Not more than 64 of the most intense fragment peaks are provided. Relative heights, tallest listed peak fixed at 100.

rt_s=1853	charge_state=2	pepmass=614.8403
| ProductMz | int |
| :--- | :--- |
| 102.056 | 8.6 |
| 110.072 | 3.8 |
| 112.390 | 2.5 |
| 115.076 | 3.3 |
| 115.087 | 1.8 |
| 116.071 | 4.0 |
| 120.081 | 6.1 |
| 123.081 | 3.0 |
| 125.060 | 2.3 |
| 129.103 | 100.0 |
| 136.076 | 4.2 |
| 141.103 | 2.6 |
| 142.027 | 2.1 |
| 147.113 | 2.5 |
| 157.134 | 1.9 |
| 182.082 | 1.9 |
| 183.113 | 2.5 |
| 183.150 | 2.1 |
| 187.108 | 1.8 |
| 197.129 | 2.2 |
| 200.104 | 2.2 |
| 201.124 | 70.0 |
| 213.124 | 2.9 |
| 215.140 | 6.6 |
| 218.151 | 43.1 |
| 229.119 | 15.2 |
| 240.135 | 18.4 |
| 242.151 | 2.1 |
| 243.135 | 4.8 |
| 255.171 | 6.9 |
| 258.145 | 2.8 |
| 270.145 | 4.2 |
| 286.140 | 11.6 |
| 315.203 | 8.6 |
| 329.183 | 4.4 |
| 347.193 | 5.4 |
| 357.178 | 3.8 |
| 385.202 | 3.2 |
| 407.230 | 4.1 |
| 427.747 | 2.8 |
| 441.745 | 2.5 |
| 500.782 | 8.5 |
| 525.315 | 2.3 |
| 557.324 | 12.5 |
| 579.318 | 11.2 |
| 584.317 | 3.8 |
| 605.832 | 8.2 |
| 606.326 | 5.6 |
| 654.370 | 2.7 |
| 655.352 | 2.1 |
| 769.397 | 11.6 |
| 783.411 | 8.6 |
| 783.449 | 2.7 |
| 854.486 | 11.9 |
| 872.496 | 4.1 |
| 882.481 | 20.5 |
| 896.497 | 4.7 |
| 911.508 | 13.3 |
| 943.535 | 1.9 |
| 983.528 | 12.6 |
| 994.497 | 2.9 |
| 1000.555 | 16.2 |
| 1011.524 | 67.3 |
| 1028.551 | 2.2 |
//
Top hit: DLGAARANLEKA (0.99)
Molecular formula: C51H89N17O18; Calculated monoisotopic mass: 1227.6571 Da; Intensity explained: 61%; Protein match: ATP synthase F(1) complex subunit delta, mitochondrial (Atp5f1d, Q9D3D9); Protein positions: 126-137; Observed mass: 1227.666 Da; Order taken from the database: A5-R6, K11-A12
Ion assignments:
y2+: 218.15
y3+: 347.19
y8+: 872.50
y9+: 943.54
y10+: 1000.56
y10++: 500.78
y11++: 557.32
b2+: 229.12
b3+: 286.14
b4+: 357.18
b6+: 584.32
b7+: 655.35
b8+: 769.40
b8++: 385.20
b9+: 882.48
b9++: 441.75
b10+: 1011.52
y3-H2O+: 329.18
y7-H2O+: 783.45
y8-H2O+: 854.49
y8-H2O++: 427.75
y10-NH3+: 983.53
b10-NH3+: 994.50
a2+: 201.12
a3+: 258.15
precursor-H2O++: 605.83
precursor-NH3++: 606.33
GAA internal: 200.10
LE-CO internal: 215.14
LGA internal: 242.15
LE internal: 243.14
Imm-E: 102.06

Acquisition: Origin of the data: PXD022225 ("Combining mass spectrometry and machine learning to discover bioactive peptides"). Sample origin: Mus musculus. Sample details: material: brain; strain: C57BL/KS; genotype: Lepr db/+; health: lean control; time: age 15 weeks. Enzyme field: none; sample not digested. MS/MS fragmentation: HCD.